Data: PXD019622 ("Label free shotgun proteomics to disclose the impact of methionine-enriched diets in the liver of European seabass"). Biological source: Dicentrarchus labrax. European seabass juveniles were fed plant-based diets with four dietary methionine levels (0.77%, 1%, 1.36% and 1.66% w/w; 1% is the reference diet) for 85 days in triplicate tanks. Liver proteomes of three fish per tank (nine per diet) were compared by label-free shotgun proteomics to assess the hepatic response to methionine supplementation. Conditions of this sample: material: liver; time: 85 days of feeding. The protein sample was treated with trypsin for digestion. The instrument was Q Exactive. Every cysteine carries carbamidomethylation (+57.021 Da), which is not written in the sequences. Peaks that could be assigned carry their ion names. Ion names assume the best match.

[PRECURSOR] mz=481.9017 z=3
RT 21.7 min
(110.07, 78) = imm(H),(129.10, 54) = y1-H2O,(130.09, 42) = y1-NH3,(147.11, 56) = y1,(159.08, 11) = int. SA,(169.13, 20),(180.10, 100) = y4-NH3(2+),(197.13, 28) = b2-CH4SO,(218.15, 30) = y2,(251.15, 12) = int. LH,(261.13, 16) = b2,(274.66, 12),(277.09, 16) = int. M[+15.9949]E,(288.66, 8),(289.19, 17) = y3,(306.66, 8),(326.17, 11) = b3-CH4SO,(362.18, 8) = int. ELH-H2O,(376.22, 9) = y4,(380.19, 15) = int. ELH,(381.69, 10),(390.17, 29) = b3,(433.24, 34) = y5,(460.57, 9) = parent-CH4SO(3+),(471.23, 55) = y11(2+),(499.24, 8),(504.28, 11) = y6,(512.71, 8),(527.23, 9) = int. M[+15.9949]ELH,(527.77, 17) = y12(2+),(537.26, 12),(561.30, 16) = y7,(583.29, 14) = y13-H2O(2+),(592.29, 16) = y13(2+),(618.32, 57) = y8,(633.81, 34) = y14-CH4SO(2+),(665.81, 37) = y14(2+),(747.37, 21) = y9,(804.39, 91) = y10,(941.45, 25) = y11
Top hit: LM[+15.9949]ELHGEGGAGSAAK (99%)
Modified residues: oxidation on M2; Precursor error: +0.6 ppm; Matched intensity: 92%; Bond coverage: 14 of 14; Species: Dicentrarchus labrax; Stretches of unproven order: none